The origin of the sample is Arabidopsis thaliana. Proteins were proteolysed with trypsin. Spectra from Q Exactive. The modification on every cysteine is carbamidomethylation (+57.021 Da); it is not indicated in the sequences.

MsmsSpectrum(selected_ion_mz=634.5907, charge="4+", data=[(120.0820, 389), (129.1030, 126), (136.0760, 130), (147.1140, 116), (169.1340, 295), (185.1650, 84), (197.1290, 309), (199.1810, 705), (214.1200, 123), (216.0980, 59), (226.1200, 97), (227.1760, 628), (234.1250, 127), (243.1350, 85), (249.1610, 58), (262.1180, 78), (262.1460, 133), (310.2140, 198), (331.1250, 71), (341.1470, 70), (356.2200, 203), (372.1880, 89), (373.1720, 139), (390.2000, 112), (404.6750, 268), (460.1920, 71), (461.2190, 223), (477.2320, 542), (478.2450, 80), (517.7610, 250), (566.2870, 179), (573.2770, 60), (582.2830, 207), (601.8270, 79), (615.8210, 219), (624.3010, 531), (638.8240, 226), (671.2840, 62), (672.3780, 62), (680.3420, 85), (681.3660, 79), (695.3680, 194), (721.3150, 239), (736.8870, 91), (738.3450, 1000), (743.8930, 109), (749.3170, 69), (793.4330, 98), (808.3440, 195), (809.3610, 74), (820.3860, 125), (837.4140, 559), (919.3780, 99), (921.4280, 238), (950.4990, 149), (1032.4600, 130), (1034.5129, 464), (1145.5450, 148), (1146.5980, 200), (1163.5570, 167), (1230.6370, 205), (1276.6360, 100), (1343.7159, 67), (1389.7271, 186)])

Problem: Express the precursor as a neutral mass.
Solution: First m/z − 1.00728, then × 4: 2534.334 Da.

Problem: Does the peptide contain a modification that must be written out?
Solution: No reportable modification.

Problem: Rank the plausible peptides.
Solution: LLEPQDCVAHILPVIVNFSQDK, secure, 99%

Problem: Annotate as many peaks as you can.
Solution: 147.1140 is y1, 390.2000 is y3, 477.2320 is y4, 624.3010 is y5, 738.3450 is y6, 837.4140 is y7, 950.4990 is y8, 227.1760 is b2, 356.2200 is b3, 1163.5570 is b10, 582.2830 is b10(2+), 1276.6360 is b11, 638.8240 is b11(2+), 1389.7271 is b12, 695.3680 is b12(2+), 743.8930 is b13(2+), 793.4330 is b14(2+), 129.1030 is y1-H2O, 372.1880 is y3-H2O, 373.1720 is y3-NH3, 721.3150 is y6-NH3, 820.3860 is y7-NH3, 1145.5450 is b10-H2O, 573.2770 is b10-H2O(2+), 199.1810 is a2, 169.1340 is internal PV-CO, 197.1290 is internal PV, 214.1200 is internal VN, 216.0980 is internal SQ, 226.1200 is internal PQ, 234.1250 is internal NF-CO, 243.1350 is internal LE, 262.1180 is internal NF, 310.2140 is internal LPV, 331.1250 is internal SQD, 341.1470 is internal PQD, 671.2840 is internal PQDCVA, 120.0820 is imm. F